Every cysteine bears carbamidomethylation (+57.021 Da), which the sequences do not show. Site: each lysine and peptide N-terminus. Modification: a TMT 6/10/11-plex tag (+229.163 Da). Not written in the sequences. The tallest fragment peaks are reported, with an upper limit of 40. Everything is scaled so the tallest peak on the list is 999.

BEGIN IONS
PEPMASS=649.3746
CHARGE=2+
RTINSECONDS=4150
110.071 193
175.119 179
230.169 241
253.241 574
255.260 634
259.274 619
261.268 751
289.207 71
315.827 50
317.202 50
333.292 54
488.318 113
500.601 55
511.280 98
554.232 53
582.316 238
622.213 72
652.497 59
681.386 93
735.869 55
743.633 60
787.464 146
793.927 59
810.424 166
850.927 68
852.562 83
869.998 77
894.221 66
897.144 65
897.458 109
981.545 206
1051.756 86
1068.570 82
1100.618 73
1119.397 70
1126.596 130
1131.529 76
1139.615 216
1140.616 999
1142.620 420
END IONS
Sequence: SGHAVESLLR [99%]
Modified residues: only the fixed ones
Formula: C53[13C]4H97N16[15N]O17
Intensity explained: 25%
Cleavages seen: 7 of 9
Protein match: Cilia- and flagella-associated protein 126 (MGAL_10B037626, A0A8B6HJY0)
Taxon: Mytilus galloprovincialis
Residues the ladder does not order: G2-H3
Ions assigned: 110.071 -> imm. H | 175.119 -> y1 | 230.169 -> whole tag | 289.207 -> a1 | 317.202 -> b1 | 488.318 -> y4 | 511.280 -> b3 | 582.316 -> b4 | 681.386 -> b5 | 787.464 -> y7 | 810.424 -> b6 | 897.458 -> b7 | 981.545 -> y9

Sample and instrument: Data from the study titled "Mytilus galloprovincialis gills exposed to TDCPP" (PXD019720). Derived from Mytilus galloprovincialis. Sample details: run type: fraction series; material: gills; mixed conditions: control, solvent control (acetone) and TDCPP 10 µg/L at 7 and 28 days; extract: high pH reversed-phase peptide fraction; fraction: fraction 7. Peptides were produced with trypsin as the protease. The spectra were recorded on LTQ Orbitrap Elite.